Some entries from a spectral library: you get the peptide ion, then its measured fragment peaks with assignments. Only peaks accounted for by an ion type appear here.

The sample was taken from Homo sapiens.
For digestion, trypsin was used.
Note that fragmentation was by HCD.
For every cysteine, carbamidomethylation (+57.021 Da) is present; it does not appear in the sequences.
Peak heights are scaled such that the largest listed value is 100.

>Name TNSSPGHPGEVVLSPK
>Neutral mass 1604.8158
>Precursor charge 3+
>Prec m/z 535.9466
|peak_mz|rel. int.|label|
|---:|---:|---:|
|110.072|99|immonium H|
|129.103|58|y1-H2O|
|130.087|17|y1-NH3|
|147.113|43|y1|
|199.072|21|b2-NH3|
|216.098|58|b2|
|244.166|54|y2|
|292.140|35|int PGH|
|331.198|21|y3|
|463.272|27|y9(2+)|
|531.803|21|y10(2+)|
|608.838|99|y12(2+)|
|652.358|27|y13(2+)|
|695.871|32|y14(2+)|
|925.538|100|y9|
Posterior probability: 99%

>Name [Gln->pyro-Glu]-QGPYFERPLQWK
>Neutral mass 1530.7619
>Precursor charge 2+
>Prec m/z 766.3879
|peak_mz|rel. int.|label|
|---:|---:|---:|
|101.071|15|immonium Q|
|120.081|15|immonium F|
|129.103|30|y1-H2O|
|130.086|16|y1-NH3|
|136.076|27|immonium Y|
|147.113|45|y1|
|159.092|55|immonium W|
|266.114|21|b3|
|316.165|11|y2-NH3|
|333.192|67|y2|
|401.182|39|a4|
|429.178|23|b4|
|671.385|17|y5|
|693.335|9|b11(2+)|
|757.375|13|prec-H2O(2+)|
|757.874|19|prec-NH3(2+)|
|827.487|9|y6|
|861.387|30|b7|
|956.540|25|y7|
|1043.529|18|a9|
|1071.528|36|b9|
|1103.600|14|y8|
|1171.589|18|a10|
|1199.586|100|b10|
|1357.667|17|a11|
|1385.673|24|b11|
Posterior probability: 99%